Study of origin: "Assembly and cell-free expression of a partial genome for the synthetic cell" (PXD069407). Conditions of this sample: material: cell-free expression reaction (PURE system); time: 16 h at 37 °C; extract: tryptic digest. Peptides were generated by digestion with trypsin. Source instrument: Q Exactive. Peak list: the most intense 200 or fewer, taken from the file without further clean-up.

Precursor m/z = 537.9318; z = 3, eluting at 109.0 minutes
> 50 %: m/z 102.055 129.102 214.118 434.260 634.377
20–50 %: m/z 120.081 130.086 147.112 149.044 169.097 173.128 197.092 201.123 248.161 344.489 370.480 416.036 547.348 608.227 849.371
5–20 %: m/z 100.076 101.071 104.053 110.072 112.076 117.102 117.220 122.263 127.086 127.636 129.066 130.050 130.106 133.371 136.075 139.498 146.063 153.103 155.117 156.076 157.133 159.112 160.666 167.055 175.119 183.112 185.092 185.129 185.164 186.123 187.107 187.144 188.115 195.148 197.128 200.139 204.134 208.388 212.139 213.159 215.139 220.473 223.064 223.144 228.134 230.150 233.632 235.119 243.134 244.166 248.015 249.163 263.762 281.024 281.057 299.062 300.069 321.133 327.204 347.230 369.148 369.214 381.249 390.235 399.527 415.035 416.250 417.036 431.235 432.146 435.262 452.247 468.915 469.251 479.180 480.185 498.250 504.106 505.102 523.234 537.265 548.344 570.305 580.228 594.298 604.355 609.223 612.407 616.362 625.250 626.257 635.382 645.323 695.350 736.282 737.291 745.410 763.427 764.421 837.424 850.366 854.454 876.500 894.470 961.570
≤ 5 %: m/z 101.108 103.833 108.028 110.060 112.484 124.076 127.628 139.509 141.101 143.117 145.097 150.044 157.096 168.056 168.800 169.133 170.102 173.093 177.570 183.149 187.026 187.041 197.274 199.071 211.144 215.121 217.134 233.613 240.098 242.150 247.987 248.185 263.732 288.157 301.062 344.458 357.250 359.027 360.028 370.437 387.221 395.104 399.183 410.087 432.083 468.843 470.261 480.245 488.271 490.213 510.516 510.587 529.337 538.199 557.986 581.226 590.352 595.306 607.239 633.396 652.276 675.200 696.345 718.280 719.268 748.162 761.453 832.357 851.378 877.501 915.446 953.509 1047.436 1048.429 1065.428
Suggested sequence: VNLVEQLESLSVTK with an iron(III) ion in place of three protons (+52.911 Da); the site is not settled - 90%
Protein: Phosphatidylserine decarboxylase proenzyme (psd, P0A8K3)
Precursor neutral mass: 1610.774 Da
Explained peaks:
Imm-Q: 101.071
Imm-K: 101.108
Imm-E: 102.055
y1-H2O: 129.102
y1-NH3: 130.086
y1-H2O iso1: 130.106
y1: 147.112
a2: 186.123
b2-NH3: 197.092
b2: 214.118
b2 iso1: 215.121
y2-H2O: 230.150
y2: 248.161
y2 iso1: 249.163
int. SLS: 288.157
b3: 327.204
y3: 347.230
int. VE[Cation:Fe]Q: 410.087
y4-H2O: 416.250
y4: 434.260
y4 iso1: 435.262
y5-H2O: 529.337
y5: 547.348
a5: 580.228
a5 iso1: 581.226
b5: 608.227
y6-H2O: 616.362
y6: 634.377
y6 iso1: 635.382
b6-H2O: 718.280
b6-NH3: 719.268
b6: 736.282
b6 iso1: 737.291
y7-H2O: 745.410
y7: 763.427
b7-NH3: 832.357
b7: 849.371
y8: 876.500
y8 iso1: 877.501
b9-H2O: 1047.436
b9-NH3: 1048.429
b9: 1065.428